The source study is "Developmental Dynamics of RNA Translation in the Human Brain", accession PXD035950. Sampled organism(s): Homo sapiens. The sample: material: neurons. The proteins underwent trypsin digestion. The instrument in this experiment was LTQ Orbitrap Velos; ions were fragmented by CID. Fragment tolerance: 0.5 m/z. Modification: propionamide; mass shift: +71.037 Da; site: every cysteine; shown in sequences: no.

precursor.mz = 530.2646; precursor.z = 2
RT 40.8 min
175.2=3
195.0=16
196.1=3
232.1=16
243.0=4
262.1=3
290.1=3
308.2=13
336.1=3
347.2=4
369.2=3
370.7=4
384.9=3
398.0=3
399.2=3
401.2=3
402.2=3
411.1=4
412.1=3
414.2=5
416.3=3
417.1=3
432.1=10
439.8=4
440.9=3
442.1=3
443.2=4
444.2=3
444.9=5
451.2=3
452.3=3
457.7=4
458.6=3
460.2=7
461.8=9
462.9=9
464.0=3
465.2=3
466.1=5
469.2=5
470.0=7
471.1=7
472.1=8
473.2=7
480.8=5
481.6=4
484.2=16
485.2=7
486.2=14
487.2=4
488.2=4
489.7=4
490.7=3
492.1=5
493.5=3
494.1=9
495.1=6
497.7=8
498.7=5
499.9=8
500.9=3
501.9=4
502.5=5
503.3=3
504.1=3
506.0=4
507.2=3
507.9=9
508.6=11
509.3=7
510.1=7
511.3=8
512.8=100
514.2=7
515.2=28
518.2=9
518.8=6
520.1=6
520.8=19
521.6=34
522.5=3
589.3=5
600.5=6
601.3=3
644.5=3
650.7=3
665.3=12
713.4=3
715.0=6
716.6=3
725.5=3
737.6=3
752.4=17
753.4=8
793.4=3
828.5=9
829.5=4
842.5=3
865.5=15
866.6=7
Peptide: GHLYELDGR
Chance of being right: 99%
Molecular formula: C46H70N14O15 | Explained intensity: 23% | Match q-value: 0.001 | Observed mass: 1058.515 Da | Cleavage: one end was not made by the enzyme
Annotated peaks:
y(1)	175.2
y(2)	232.1
y(3)	347.2
y(4)	460.2
y(5)	589.3
y(6)	752.4
y(7)	865.5
b(2)	195.0
b(3)	308.2
b(6)	713.4
b(7)	828.5
b(3)-H2O	290.1
precursor-H2O++	521.6
y(6) 13C	753.4
b(7) 13C	829.5
y(7) 13C	866.6